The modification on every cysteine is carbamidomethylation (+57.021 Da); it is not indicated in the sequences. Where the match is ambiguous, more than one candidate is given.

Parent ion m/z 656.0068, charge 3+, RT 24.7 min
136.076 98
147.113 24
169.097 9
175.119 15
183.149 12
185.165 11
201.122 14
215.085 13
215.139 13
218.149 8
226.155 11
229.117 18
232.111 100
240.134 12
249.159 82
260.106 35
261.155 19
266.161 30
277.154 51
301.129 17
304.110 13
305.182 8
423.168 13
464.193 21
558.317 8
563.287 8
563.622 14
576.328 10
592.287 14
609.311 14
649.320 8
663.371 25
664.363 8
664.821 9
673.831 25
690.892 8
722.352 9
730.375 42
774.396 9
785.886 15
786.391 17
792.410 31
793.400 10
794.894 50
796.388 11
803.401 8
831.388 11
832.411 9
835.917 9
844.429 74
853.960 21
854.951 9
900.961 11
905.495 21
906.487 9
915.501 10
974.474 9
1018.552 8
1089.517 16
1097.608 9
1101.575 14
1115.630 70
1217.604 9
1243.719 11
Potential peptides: {"CVYYHKPLLESGTLGTK": 0.99}
Modified residues: only the fixed ones
Molecular formula: C89H140N22O26S
Monoisotopic mass: 1965.0030 Da
Error: -2.2 ppm
Intensity explained: 41%
Bond coverage: 11 of 16
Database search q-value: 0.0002
Observed mass: 1964.999 Da
Residues the ladder does not order: C1-V2, P7-L8, G12-L14, G15-T16
Assigned peaks: 136.08 immonium Y; 147.11 y1; 201.12 y4-NH3++; 232.11 a2; 260.11 b2; 305.18 y3; 423.17 b3; 464.19 int YYH; 558.32 y11++; 576.33 y6; 592.29 int YYHK; 663.37 y7; 690.89 y13++; 774.40 y8-H2O; 792.41 y8; 853.96 y15++; 905.50 y9; 1097.61 y11-H2O; 1115.63 y11; 1243.72 y12

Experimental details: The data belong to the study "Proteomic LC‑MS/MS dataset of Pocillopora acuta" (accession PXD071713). Species of origin: Pocillopora acuta. Sample conditions: material: whole larvae (pool of 10); time: stage 4 settler. The protease here was trypsin. Fragment spectra were generated by HCD and measured on Q Exactive HF.